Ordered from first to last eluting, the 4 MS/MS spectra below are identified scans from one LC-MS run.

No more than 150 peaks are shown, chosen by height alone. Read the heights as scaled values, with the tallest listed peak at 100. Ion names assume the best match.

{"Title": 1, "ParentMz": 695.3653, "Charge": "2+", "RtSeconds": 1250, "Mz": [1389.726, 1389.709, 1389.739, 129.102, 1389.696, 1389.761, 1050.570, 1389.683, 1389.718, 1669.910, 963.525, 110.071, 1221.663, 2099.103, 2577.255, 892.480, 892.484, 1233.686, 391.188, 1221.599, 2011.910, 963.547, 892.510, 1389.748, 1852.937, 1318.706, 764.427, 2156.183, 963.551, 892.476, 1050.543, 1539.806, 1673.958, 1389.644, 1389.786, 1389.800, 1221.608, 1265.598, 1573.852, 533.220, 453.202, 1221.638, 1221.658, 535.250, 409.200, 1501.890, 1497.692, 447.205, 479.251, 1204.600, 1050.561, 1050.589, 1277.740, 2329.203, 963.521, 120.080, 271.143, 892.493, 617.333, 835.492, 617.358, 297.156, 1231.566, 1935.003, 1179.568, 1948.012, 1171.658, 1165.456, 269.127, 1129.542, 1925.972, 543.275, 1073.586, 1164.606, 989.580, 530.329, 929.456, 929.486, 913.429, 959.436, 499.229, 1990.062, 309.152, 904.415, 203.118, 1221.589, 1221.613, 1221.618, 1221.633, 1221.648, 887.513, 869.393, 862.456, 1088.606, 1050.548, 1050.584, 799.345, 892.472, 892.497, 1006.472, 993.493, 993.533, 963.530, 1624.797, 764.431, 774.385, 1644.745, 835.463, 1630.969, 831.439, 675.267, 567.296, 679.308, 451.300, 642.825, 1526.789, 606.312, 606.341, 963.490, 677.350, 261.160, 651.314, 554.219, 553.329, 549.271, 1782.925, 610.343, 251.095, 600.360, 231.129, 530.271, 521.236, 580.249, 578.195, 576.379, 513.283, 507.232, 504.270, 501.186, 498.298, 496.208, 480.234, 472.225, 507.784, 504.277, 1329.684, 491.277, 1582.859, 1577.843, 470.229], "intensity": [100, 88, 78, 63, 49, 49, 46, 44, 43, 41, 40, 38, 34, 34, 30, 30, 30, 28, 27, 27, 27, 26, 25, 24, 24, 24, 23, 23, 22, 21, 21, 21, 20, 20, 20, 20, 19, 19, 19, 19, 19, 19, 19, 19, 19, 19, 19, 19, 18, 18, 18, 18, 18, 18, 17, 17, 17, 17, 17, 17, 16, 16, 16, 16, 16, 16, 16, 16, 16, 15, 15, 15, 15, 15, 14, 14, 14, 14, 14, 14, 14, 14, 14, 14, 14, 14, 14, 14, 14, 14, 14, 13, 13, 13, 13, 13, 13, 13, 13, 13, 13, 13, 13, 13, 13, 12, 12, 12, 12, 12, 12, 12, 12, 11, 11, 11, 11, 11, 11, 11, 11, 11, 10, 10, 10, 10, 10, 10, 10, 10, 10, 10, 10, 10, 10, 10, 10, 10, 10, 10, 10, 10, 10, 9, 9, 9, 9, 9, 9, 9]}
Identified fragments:
imm F: 120.080
y3: 391.188
b6-H2O: 480.234
y4: 504.277
y5: 617.358
b13 2+: 642.825
y13-NH3 2+: 651.314
y6: 764.427
y7: 835.492
b10-NH3: 869.393
y8: 892.493
y9: 963.525
y10: 1050.561
y11: 1164.606
y12-NH3: 1204.600
y12: 1221.618
y13: 1318.706
precursor: 1389.718
Possible peptides:
  APGNSAGAFLIRES 90%

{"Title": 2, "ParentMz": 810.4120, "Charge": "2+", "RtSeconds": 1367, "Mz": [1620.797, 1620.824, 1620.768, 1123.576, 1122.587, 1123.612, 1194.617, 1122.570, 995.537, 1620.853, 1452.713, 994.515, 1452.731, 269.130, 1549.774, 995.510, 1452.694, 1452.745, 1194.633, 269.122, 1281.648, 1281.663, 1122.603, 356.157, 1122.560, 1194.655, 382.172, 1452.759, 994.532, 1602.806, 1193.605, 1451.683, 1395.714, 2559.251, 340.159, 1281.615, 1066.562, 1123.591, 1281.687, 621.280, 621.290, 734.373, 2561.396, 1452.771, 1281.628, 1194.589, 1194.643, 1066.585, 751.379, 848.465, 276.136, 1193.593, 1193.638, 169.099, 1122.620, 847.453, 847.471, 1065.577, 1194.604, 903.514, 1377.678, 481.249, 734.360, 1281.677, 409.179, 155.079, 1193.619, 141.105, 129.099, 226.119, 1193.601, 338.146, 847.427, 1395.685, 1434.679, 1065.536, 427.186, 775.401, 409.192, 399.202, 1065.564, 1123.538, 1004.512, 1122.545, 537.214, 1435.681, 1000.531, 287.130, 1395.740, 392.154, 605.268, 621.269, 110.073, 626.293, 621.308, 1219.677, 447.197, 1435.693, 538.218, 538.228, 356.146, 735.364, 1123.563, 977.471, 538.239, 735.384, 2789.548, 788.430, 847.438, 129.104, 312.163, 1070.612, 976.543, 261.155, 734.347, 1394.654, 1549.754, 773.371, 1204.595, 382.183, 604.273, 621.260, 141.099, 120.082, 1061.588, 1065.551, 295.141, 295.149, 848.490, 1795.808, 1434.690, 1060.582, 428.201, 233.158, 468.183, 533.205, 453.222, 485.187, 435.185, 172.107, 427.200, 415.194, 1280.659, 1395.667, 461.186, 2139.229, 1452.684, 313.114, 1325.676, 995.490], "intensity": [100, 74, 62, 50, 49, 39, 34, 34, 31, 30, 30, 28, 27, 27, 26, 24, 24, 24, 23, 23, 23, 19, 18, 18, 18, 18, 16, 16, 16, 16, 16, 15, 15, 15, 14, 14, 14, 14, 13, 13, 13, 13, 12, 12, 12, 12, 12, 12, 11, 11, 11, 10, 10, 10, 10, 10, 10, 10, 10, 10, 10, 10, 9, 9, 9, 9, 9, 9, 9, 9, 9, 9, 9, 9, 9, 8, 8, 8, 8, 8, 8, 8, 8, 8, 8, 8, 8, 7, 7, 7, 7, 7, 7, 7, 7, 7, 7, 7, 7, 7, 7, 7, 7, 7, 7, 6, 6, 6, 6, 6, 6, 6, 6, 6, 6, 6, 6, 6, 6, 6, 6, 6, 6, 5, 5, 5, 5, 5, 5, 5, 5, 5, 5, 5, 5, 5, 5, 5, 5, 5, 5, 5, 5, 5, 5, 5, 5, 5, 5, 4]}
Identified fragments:
imm F: 120.082
a2: 141.105
b2: 169.099
b3: 226.119
a4: 312.163
b4: 340.159
a5: 399.202
b5-H2O: 409.179
b5: 427.186
b7-NH3: 538.228
y5-NH3: 604.273
y5: 621.280
b8: 626.293
y6: 734.373
y6 M+1: 735.364
y6 M+1: 735.384
b9: 773.371
y7: 847.453
y7 M+1: 848.465
y8-H2O: 976.543
y8-NH3: 977.471
y8: 994.515
y8 M+1: 995.510
y9: 1065.564
y10: 1122.587
y11: 1193.619
y11 M+1: 1194.604
y12: 1280.659
y13-NH3: 1377.678
y13: 1394.654
y13 M+1: 1395.667
y14-NH3: 1434.679
y14-NH3 M+1: 1435.681
y14-NH3 M+1: 1435.693
y14: 1451.683
y14 M+1: 1452.684
y14 M+1: 1452.694
Possible peptides:
  APGNSAGAFLIRESET 99%

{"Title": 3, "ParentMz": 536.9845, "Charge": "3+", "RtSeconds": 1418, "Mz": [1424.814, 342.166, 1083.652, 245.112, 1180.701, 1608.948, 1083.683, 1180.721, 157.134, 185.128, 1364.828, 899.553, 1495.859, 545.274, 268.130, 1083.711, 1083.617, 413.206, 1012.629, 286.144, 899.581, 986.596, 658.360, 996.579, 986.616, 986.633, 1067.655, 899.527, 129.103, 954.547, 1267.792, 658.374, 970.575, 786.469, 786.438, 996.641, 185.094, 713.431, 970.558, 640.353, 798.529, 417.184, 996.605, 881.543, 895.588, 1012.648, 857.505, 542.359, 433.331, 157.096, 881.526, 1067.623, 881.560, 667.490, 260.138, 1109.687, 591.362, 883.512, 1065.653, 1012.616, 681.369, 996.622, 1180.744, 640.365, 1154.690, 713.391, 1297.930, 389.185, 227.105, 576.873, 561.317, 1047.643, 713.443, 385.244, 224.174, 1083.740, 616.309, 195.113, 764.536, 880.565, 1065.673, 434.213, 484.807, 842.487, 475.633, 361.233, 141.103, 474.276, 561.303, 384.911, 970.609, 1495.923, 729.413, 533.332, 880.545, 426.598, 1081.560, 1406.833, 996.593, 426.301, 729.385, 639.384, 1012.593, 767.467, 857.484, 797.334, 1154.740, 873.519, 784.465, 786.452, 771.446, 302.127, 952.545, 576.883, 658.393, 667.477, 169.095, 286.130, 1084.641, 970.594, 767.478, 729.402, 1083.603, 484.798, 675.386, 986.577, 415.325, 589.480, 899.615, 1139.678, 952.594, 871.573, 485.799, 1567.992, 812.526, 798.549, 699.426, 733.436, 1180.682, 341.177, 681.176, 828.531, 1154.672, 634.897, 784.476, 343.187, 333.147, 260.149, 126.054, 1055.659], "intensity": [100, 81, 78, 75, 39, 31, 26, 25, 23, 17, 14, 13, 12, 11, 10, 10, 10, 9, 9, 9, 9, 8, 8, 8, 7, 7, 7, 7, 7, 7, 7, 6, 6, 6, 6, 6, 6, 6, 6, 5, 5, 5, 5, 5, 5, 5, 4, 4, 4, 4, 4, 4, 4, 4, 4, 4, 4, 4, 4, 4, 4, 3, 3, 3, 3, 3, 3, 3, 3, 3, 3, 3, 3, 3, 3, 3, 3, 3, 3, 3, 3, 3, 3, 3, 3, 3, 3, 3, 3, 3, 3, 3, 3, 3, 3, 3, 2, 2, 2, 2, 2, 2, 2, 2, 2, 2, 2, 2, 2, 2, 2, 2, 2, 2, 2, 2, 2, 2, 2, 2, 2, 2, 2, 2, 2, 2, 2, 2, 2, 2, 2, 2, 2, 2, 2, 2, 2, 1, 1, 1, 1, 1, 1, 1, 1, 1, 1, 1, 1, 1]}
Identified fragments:
int. AP-CO: 141.103
int. PS-CO: 157.096
a2: 157.134
int. AP: 169.095
int. PS: 185.094
b2: 185.128
int. PP: 195.113
y2-H2O: 227.105
y2: 245.112
int. MK: 260.138
int. PST-H2O: 268.130
int. PST: 286.144
y3: 342.166
y4: 413.206
int. PSTM: 417.184
int. KIIA: 426.301
int. TMKI: 474.276
b10-H2O 2+: 533.332
int. PSTMK: 545.274
y6: 639.384
int. PSTMKI: 658.360
b7: 729.413
y7: 767.467
b8: 842.487
y8: 880.545
b9-H2O: 952.545
b9: 970.575
a10: 1055.659
b10-H2O: 1065.653
b10: 1083.652
y10: 1139.678
b12: 1267.792
b13: 1364.828
y13-H2O: 1406.833
y13: 1424.814
y14: 1495.859
precursor: 1608.948
Possible peptides:
  LAPSTMKIKIIAPPE 99%

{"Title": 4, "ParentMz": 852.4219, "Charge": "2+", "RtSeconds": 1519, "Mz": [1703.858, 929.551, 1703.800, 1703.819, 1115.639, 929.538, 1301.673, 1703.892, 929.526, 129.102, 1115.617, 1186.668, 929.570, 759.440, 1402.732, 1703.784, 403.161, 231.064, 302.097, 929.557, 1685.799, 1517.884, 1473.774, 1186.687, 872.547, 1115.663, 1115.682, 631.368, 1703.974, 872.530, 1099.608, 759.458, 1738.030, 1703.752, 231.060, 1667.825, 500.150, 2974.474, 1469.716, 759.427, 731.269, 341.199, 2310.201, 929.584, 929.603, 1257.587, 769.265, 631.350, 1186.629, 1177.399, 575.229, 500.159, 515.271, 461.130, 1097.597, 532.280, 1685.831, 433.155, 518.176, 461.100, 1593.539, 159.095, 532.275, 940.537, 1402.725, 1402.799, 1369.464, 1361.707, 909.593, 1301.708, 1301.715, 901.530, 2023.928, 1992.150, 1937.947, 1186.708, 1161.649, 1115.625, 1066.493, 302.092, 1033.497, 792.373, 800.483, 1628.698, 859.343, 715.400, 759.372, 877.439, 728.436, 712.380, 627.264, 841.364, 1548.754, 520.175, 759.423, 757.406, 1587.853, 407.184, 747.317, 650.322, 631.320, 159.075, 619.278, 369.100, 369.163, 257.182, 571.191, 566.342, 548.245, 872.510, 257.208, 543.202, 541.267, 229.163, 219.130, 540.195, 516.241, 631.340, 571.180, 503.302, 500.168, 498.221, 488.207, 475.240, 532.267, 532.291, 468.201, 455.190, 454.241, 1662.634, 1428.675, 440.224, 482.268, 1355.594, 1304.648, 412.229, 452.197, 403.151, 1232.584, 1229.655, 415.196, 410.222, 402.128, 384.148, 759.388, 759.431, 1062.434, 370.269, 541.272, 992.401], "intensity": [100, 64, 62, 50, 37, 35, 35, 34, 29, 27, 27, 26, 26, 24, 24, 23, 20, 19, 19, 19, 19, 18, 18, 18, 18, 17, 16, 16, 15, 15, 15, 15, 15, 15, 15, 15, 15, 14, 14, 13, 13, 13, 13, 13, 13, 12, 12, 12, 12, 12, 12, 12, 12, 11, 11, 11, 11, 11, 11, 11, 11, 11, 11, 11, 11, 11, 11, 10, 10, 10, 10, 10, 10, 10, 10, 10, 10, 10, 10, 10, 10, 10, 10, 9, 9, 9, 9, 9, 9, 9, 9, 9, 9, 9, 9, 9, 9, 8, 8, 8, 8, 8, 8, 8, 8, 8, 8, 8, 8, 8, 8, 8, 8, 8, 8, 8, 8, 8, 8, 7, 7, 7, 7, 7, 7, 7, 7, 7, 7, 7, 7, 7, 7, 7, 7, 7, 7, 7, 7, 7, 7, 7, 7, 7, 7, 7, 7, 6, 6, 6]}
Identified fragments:
imm W: 159.095
b2: 231.060
b3: 302.097
b4: 403.161
b5-H2O: 500.159
b5: 518.176
y4: 532.275
b6-H2O: 571.191
y5: 631.350
y6: 759.440
y7: 872.530
y8: 929.538
y9-H2O: 1097.597
y9: 1115.617
y10: 1186.668
y11: 1301.673
y12: 1402.732
y13: 1473.774
precursor: 1703.819
Possible peptides:
  DDATDAWGIKVERVE 99%

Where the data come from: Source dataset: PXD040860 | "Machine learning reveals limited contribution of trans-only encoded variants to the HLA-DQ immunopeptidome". Biological source: Homo sapiens. Recorded for this sample: run type: fraction series; strain: IHW09100; material: HLA-homozygous B lymphoblastoid cells; medium: RPMI with 15% fetal bovine serum and sodium pyruvate; extract: HLA-DQ-bound peptides (SPVL3 antibody affinity eluate); fraction: RP-HPLC fraction 21. Digestion: none; peptides measured without protease treatment. The instrument was TripleTOF 5600.